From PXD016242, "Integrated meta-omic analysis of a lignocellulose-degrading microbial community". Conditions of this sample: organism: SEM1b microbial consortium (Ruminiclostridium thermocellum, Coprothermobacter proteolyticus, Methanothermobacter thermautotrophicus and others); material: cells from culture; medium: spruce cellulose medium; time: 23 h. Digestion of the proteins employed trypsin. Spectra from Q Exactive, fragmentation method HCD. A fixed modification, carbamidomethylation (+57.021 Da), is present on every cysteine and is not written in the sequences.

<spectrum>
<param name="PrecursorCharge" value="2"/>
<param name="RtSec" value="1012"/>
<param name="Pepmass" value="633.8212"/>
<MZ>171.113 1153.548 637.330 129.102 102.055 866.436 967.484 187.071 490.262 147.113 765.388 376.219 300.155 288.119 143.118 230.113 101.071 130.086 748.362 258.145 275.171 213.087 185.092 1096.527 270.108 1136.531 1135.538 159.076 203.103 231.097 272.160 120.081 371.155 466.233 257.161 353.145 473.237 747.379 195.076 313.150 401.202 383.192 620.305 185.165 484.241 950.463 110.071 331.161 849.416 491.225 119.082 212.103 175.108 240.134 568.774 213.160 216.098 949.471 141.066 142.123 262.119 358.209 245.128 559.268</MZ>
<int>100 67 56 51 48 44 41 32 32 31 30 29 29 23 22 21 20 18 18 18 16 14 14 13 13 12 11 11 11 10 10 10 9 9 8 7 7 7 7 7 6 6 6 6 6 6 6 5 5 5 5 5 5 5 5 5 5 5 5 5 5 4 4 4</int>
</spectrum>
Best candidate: IGETTQFNTQK (confidence 0.99)
Elemental formula: C54H87N15O20 | Calculated monoisotopic mass: 1265.6252 Da | Share of listed intensity explained: 92% | Cleavages seen: 10 of 10 | Stretches of unproven order: none
Peak labels: 171.113 -> b2 | 1153.548 -> y10 | 637.330 -> y5 | 129.102 -> y1-H2O | 102.055 -> imm(E) | 866.436 -> y7 | 967.484 -> y8 | 187.071 -> int. GE | 490.262 -> y4 | 147.113 -> y1 | 765.388 -> y6 | 376.219 -> y3 | 300.155 -> b3 | 288.119 -> int. GET | 143.118 -> a2 | 230.113 -> int. TQ | 101.071 -> imm(Q) | 130.086 -> y1-NH3 | 748.362 -> y6-NH3 | 258.145 -> y2-NH3 | 275.171 -> y2 | 213.087 -> int. ET-H2O | 185.092 -> int. TT-H2O | 1096.527 -> y9 | 270.108 -> int. GET-H2O | 1136.531 -> y10-NH3 | 1135.538 -> y10-H2O | 159.076 -> int. GE-CO | 203.103 -> int. TT | 231.097 -> int. ET | 272.160 -> a3 | 120.081 -> imm(F) | 257.161 -> y2-H2O | 473.237 -> y4-NH3 | 747.379 -> y6-H2O | 313.150 -> int. TTQ-H2O | 401.202 -> b4 | 620.305 -> y5-NH3 | 484.241 -> y8++ | 950.463 -> y8-NH3 | 331.161 -> int. TTQ | 849.416 -> y7-NH3 | 491.225 -> int. TQFN | 212.103 -> int. TQ-H2O | 175.108 -> int. TT-CO | 216.098 -> int. NT | 949.471 -> y8-H2O | 262.119 -> int. FN | 358.209 -> y3-H2O